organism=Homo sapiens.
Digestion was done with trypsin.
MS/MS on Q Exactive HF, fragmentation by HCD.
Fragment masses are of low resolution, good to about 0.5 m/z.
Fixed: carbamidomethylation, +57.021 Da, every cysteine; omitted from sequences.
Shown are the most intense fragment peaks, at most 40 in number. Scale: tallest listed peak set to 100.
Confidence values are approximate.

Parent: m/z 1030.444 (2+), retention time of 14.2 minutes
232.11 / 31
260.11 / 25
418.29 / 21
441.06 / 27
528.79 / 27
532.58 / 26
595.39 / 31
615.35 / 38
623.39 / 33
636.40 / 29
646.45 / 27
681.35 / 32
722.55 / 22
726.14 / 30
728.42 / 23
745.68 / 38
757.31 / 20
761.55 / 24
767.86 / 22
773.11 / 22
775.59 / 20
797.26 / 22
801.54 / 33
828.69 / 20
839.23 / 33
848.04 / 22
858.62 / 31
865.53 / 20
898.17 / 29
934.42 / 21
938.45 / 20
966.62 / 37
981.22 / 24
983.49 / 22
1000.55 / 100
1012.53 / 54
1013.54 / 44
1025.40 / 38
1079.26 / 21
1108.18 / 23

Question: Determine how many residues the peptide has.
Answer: Residues: 19.

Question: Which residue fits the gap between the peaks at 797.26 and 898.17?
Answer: The gap amounts to 100.91; the matching residue is threonine (T) at residue mass 101.05.

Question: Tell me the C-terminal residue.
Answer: Arginine, i.e. R.

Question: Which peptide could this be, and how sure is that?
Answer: CVAQGSGHTHSVGTVCCSR
Conf.: 99%
Other possibilities: n/a

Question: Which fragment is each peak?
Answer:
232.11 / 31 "a2"
260.11 / 25 "b2"
418.29 / 21 "?"
441.06 / 27 "b4-H2O"
528.79 / 27 "?"
532.58 / 26 "?"
595.39 / 31 "?"
615.35 / 38 "?"
623.39 / 33 "?"
636.40 / 29 "?"
646.45 / 27 "?"
681.35 / 32 "y5"
722.55 / 22 "?"
726.14 / 30 "?"
728.42 / 23 "?"
745.68 / 38 "?"
757.31 / 20 "?"
761.55 / 24 "?"
767.86 / 22 "?"
773.11 / 22 "y14++"
775.59 / 20 "?"
797.26 / 22 "b8"
801.54 / 33 "y15++"
828.69 / 20 "?"
839.23 / 33 "y7"
848.04 / 22 "?"
858.62 / 31 "?"
865.53 / 20 "y16++"
898.17 / 29 "b9"
934.42 / 21 "?"
938.45 / 20 "y8"
966.62 / 37 "?"
981.22 / 24 "?"
983.49 / 22 "?"
1000.55 / 100 "?"
1012.53 / 54 "?"
1013.54 / 44 "?"
1025.40 / 38 "y9"
1079.26 / 21 "?"
1108.18 / 23 "?"

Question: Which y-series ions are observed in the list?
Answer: y5, y7, y8, y9, y14, y15 and y16.